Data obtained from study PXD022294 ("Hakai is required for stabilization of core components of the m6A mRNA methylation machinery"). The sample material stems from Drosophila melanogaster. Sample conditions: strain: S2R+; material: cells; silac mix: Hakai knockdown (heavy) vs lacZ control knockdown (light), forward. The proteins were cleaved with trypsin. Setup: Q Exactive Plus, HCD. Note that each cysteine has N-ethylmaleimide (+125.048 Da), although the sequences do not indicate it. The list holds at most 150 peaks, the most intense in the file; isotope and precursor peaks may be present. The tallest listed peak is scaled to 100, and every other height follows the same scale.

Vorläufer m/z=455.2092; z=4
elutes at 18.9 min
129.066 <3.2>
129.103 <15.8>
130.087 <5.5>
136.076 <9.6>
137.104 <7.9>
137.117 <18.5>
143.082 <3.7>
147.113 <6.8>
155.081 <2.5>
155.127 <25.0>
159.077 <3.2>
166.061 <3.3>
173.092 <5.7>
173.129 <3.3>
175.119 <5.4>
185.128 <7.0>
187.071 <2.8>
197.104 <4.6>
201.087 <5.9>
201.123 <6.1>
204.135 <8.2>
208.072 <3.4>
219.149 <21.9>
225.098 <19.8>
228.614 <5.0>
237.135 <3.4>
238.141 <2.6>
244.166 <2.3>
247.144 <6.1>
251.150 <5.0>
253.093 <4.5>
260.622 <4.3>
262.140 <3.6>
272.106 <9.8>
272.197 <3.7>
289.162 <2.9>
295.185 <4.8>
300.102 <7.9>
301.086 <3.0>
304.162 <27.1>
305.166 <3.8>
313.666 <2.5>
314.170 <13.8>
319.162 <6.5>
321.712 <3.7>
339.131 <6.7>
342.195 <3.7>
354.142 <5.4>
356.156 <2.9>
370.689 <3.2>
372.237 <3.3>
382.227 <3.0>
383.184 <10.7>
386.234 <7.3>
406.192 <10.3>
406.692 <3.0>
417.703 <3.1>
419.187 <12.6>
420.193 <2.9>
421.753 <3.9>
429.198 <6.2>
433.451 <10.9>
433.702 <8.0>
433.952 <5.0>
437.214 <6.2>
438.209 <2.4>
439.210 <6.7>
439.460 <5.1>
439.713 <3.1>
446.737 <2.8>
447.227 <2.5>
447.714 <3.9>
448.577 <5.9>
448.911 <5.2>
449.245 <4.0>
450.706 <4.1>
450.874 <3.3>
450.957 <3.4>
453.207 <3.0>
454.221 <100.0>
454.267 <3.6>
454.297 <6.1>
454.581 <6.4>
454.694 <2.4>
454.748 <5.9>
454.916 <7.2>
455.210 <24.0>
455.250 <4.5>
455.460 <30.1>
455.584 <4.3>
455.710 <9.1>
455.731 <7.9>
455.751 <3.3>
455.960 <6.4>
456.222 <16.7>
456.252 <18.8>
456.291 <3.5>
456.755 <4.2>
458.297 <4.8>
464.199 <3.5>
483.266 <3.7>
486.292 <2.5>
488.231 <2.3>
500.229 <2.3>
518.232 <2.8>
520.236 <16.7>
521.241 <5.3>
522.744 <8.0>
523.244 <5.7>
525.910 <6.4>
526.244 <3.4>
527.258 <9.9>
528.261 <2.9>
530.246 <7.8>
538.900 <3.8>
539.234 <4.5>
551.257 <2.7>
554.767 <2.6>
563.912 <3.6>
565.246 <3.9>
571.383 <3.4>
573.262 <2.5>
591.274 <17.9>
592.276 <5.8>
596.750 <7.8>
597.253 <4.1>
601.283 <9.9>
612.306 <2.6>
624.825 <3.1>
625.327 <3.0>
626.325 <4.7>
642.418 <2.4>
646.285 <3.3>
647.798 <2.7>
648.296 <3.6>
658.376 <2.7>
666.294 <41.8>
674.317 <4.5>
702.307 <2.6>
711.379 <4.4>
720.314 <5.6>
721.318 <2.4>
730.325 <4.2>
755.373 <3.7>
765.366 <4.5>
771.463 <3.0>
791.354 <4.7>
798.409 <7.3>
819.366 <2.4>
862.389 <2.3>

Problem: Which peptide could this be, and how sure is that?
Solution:
- SHEVKDM[Oxidation]GYEVAHN[Deamidated]GK 99%

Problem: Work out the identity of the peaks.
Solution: 129.103 y1-H2O, 130.087 y1-NH3, 136.076 immonium Y, 147.113 y1, 197.104 a2, 204.135 y2, 225.098 b2, 228.614 y4²⁺, 313.666 y6²⁺, 319.162 y3, 354.142 b3, 433.451 y15⁴⁺, 433.702 y15⁴⁺ iso1, 433.952 y15⁴⁺ iso2, 438.209 y4-H2O, 439.210 precursor-CH4SO⁴⁺, 439.460 precursor-CH4SO⁴⁺ iso1, 439.713 precursor-CH4SO⁴⁺ iso2, 450.957 precursor-NH3⁴⁺, 453.207 b4, 455.210 precursor⁴⁺, 455.460 precursor⁴⁺ iso1, 455.710 precursor⁴⁺ iso2, 455.960 precursor⁴⁺ iso3, 488.231 y9²⁺, 527.258 y5, 528.261 y5 iso1, 538.900 b14³⁺, 539.234 b14³⁺ iso1, 596.750 b10²⁺, 597.253 b10²⁺ iso1, 626.325 y6, 646.285 b11²⁺, 755.373 y7